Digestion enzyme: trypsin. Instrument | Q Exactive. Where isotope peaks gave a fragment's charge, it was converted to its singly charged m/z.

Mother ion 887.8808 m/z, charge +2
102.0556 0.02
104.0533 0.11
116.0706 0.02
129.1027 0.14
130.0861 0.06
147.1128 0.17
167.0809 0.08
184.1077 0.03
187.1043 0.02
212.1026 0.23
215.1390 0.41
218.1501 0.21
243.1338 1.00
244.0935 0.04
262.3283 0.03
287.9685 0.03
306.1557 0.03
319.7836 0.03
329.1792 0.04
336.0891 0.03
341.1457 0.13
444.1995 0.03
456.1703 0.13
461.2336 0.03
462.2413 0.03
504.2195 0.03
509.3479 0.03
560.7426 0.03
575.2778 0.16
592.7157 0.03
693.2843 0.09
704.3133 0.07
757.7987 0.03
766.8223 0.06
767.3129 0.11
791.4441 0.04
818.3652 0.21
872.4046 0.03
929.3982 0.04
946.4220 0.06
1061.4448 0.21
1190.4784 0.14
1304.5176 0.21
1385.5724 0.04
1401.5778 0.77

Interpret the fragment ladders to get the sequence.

Neutral precursor mass: 1773.747 Da, from m/z 887.8808 at charge 2+.

Reading from the C-terminal end, the y series starts at water plus a proton (19.018):
y1 147.1128: +128.0950 = K
y2 218.1501: +71.0373 = A
y4 461.2336: +243.0835 = a gap that could be D + Q, or E + N, or G + W
y5 575.2778: +114.0442 = N
y6 704.3133: +129.0355 = E
y7 818.3652: +114.0519 = N
y8 946.4220: +128.0568 = Q
y9 1061.4448: +115.0228 = D
y10 1190.4784: +129.0336 = E
y11 1304.5176: +114.0392 = N
y12 1401.5778: +97.0602 = P
The whole peptide (MH+) lies 373.18 above the last y ion, matching an unresolved gap

Combined: [373.18]PNEDQNEN[243.0835]AK. These steps give only the mass of each gap.

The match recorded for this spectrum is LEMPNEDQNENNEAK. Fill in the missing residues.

373.18 = LEM (calculated 373.167)
243.0835 = NE (calculated 243.086)
Total: 1773.748 Da calculated, 1773.747 Da from the precursor.

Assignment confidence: confident, 99%
Peaks accounted for: 102.0556 (imm E); 104.0533 (imm M); 129.1027 (y1-H2O); 130.0861 (y1-NH3); 147.1128 (y1); 184.1077 (int. PN-CO); 212.1026 (int. PN); 215.1390 (a2); 218.1501 (y2); 243.1338 (b2); 244.0935 (int. NE); 329.1792 (y3-H2O); 341.1457 (int. PNE); 456.1703 (int. PNED); 461.2336 (y4); 575.2778 (y5); 704.3133 (y6); 757.7987 (y13-H2O^2); 766.8223 (y13^2); 818.3652 (y7); 929.3982 (y8-NH3); 946.4220 (y8); 1061.4448 (y9); 1190.4784 (y10); 1304.5176 (y11); 1401.5778 (y12)